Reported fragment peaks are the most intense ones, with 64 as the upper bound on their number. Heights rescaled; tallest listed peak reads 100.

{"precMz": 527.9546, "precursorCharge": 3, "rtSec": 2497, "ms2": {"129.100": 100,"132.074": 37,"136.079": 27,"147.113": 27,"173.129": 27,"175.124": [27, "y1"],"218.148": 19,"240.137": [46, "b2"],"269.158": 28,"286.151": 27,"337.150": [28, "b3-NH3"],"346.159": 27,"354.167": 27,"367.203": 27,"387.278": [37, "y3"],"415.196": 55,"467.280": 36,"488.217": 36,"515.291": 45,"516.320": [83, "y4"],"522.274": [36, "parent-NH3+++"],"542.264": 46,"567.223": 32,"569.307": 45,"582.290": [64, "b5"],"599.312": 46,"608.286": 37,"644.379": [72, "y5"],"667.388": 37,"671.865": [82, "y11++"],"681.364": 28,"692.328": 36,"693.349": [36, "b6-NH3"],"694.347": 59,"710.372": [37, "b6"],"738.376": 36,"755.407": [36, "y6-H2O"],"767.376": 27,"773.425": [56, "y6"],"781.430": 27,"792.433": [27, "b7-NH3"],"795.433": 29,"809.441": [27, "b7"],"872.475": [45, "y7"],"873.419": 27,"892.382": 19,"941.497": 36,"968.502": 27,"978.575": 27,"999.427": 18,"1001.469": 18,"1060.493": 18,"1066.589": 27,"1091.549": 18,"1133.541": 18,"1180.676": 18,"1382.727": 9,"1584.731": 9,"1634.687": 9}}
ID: (-17.03)-QKNLDKVEQELVR
Confidence in the match: 0.99
Error: -6.5 ppm
Share of listed intensity explained: 36%
Bonds covered: 8 of 12
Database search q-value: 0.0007
Measured neutral mass: 1580.842 Da
Residues whose order the peaks leave open: Q1-K2, N3-D5, L11-V12

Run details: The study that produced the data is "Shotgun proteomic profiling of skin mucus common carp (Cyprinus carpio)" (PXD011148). Derived from Cyprinus carpio. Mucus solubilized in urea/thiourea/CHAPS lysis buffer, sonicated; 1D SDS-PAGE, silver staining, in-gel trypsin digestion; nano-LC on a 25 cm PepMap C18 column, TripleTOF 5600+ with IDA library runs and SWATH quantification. Sample details: material: skin mucus; treatment: Ichthyophthirius multifiliis exposure by cohabitation; time: 9 days post-exposure; group: exposed 9 days. Protease used: trypsin. The experiment used TripleTOF 5600 as its mass spectrometer.